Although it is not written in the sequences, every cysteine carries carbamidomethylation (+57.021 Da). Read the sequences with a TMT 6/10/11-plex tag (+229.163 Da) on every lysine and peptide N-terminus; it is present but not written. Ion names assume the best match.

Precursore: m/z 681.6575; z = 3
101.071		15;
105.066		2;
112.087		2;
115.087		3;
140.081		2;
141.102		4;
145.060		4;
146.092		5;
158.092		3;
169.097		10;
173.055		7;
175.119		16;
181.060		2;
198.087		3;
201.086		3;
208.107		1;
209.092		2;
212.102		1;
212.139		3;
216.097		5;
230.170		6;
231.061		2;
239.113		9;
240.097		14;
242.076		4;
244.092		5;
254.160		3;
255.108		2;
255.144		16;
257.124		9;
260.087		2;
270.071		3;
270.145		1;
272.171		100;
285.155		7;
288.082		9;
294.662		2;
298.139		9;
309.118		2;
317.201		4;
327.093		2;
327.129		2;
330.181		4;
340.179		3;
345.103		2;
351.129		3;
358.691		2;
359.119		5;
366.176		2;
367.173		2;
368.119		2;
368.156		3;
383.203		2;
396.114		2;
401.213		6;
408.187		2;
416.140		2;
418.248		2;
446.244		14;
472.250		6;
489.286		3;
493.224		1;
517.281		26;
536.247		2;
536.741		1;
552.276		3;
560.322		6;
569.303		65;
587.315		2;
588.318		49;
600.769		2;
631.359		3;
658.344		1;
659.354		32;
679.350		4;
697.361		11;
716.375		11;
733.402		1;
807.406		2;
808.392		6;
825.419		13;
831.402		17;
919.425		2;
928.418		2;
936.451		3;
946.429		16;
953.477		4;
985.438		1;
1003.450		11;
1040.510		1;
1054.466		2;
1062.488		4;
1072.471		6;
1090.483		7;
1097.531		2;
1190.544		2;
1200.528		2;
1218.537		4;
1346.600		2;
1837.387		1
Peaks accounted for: 175.119 y1+ +R, 272.171 y2+ +P, 401.213 y3+ +E, 472.250 y4+ +A, 569.303 y5+ +P, 285.155 y5++, 697.361 y6+ +Q, 825.419 y7+ +Q, 953.477 y8+ +Q, 1040.510 y9+ +S, 1097.531 y10+ +G, 317.201 b1+ +S, 446.244 b2+ +E, 517.281 b3+ +A, 588.318 b4+ +A, 659.354 b5+ +A, 716.375 b6+ +G, 831.402 b7+ +D, 946.429 b8+ +D, 1003.450 b9+ +G, 1090.483 b10+ +S, 1218.537 b11+ +Q, 1346.600 b12+ +Q, 158.092 y1-NH3+, 254.160 y2-H2O+, 255.144 y2-NH3+, 383.203 y3-H2O+, 552.276 y5-NH3+, 679.350 y6-H2O+, 340.179 y6-H2O++, 807.406 y7-H2O+, 808.392 y7-NH3+, 936.451 y8-NH3+, 928.418 b8-H2O+, 985.438 b9-H2O+, 1072.471 b10-H2O+, 1200.528 b11-H2O+, 418.248 a2+, 489.286 a3+, 560.322 a4+, 631.359 a5+, 1062.488 a10+, 1190.544 a11+, 141.102 internal PA-CO, 145.060 internal GS, 169.097 internal PA, 173.055 internal GD, 198.087 internal SQ-H2O, 201.086 internal EA, 216.097 internal SQ, 231.061 internal DD, 242.076 internal DGS-H2O, 244.092 internal AGD, 257.124 internal QQ, 260.087 internal DGS, 288.082 internal GDD, 298.139 internal PAE, 345.103 internal GDDG, 359.119 internal AGDD, 101.071 immonium Q, 112.087 immonium R-NH3, 230.170 whole tag
Assignment: SEAAAGDDGSQQQPAEPR
How sure: 99%
Mods: only the fixed ones; Elemental formula: C79[13C]4H132N25[15N]O34; Precursor error: +0.1 ppm; Matched intensity: 86%; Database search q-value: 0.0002; Stretches of unproven order: none

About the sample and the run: The sample derives from Mus musculus. Sample conditions: material: primary lung fibroblasts; tmt channels: control, hypoosmotic, hyperosmotic, low temperature, high temperature (duplicates) mixed in one run. Digestion of the proteins employed trypsin. Note that the data were acquired on Q Exactive with HCD fragmentation.